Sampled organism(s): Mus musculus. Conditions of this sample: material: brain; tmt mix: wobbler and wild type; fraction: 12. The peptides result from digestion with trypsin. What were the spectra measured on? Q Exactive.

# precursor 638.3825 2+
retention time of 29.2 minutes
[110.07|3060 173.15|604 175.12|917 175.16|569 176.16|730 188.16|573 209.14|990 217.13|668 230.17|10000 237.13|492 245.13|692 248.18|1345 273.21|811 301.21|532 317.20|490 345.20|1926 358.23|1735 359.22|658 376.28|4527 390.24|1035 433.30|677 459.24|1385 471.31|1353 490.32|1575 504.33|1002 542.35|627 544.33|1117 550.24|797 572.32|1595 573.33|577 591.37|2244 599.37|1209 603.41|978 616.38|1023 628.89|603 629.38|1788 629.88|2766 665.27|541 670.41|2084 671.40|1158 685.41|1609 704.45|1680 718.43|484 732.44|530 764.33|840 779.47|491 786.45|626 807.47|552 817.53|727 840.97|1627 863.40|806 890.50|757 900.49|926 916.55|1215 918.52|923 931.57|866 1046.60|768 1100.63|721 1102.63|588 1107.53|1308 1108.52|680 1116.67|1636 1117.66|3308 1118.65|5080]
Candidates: {"[TMT6plex]-N[Deamidated]NLLTNK[TMT6plex]": 0.99}
Modifications: a TMT 6/10/11-plex tag on the N-terminus, deamidation on N1 and a TMT 6/10/11-plex tag on K7 | Calculated mass: 1274.7600 Da | Intensity explained: 42% | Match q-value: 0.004 | Protein's organism: Mus musculus | Precursor neutral mass: 1274.750 Da
Assigned peaks:
230.17: intact tag
317.20: a1
345.20: b1
376.28: y1
459.24: b2
490.32: y2
544.33: a3
572.32: b3
591.37: y3
629.38: p-H2O++
629.88: p-H2O++ isotope
685.41: b4
704.45: y4
786.45: b5
817.53: y5
900.49: b6
931.57: y6